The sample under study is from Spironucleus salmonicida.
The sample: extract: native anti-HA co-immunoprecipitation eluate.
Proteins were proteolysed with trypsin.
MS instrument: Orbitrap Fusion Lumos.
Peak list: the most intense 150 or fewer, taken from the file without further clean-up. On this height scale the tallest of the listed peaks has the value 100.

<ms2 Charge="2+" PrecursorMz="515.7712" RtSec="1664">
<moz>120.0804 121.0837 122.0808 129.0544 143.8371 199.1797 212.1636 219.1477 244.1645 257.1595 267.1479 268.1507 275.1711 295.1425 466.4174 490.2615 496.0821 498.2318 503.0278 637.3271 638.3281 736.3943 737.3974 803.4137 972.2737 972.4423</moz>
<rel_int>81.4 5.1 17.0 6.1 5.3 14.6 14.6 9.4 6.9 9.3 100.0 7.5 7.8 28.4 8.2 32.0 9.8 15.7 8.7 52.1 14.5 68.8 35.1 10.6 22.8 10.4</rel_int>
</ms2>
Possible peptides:
1. FFVFSQQK (confidence 0.99)
Chemical formula: C51H71N11O12 | Calculated mass: 1029.5284 Da | Error: -0.5 ppm | Bond coverage: 4 of 7 | Protein match: Sec7 domain-containing protein (SS50377_12222, V6LTB4) | Protein positions: 824-831 | Protein's organism: Spironucleus salmonicida
Explained peaks: 120.0804: F immonium | 121.0837: F immonium isotope | 257.1595: y_2-H2O | 267.1479: a_2 | 268.1507: a_2 isotope | 275.1711: y_2 | 295.1425: b_2 | 490.2615: y_4 | 637.3271: y_5 | 638.3281: y_5 isotope | 736.3943: y_6 | 737.3974: y_6 isotope